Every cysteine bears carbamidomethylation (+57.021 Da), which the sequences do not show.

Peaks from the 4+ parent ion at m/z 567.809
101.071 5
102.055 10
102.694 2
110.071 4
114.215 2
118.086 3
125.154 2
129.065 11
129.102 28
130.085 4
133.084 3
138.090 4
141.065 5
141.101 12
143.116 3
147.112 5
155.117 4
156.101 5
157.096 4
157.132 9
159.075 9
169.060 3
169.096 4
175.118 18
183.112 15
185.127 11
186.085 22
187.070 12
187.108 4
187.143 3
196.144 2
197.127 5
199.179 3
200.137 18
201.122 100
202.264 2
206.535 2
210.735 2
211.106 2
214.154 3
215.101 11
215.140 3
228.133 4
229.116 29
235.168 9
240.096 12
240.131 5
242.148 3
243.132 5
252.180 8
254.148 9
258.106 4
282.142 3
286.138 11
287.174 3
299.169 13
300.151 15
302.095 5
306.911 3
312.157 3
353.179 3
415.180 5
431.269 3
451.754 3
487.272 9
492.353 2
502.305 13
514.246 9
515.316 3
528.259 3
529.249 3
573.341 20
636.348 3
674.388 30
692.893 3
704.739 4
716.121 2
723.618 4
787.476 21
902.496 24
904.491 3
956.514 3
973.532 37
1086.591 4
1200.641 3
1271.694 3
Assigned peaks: 175.118 -> y1, 431.269 -> y3, 502.305 -> y4, 573.341 -> y5, 287.174 -> y5++, 674.388 -> y6, 787.476 -> y7, 902.496 -> y8, 451.754 -> y8++, 973.532 -> y9, 487.272 -> y9++, 1271.694 -> y12, 636.348 -> y12++, 692.893 -> y13++, 229.116 -> b2, 514.246 -> b5, 956.514 -> y9-NH3, 904.491 -> y17-H2O++, 211.106 -> b2-H2O, 201.122 -> a2, 157.132 -> int AL-CO, 159.075 -> int DA-CO, 185.127 -> int AL, 186.085 -> int AN, 187.070 -> int DA, 187.108 -> int VD-CO, 200.137 -> int NI-CO, 214.154 -> int QL-CO, 215.101 -> int VD, 228.133 -> int NI, 240.096 -> int EQ-H2O, 242.148 -> int QL, 243.132 -> int LE, 258.106 -> int EQ, 286.138 -> int VDA, 299.169 -> int LAN, 300.151 -> int DAL, 101.071 -> Q immonium, 102.055 -> E immonium
Candidate sequences:
- DLVDALEQLANIADLTAAQKR: 0.99
Chemical formula: C97H166N28O34
Backbone bonds with an ion: 12 of 20
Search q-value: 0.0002
Protein match: ATP synthase subunit delta (atpH, Q9K4D6)
Position in protein: 97-117
Species: Streptomyces coelicolor
Measured neutral mass: 2267.207 Da
Order not shown by the fragments: D1-L2, V3-A5, L6-Q8, A10-I12, Q19-K20

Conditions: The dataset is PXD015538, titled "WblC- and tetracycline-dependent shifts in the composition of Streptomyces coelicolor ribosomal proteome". The sample material stems from Streptomyces coelicolor A3(2). YEME cultures treated with 0.25 µg/ml tetracycline for 2 h; 70S ribosomes purified by sucrose gradient, urea denatured, reduced, alkylated, trypsin digested, C18 cleaned; nanoLC C18 100 min gradient, Q Exactive HCD, label-free quantification in MaxQuant. The sample: strain: A3(2); material: 70S ribosome fraction; genotype: wild type; treatment: untreated. Digestion of the proteins employed trypsin. Fragmentation: HCD; instrument: Q Exactive.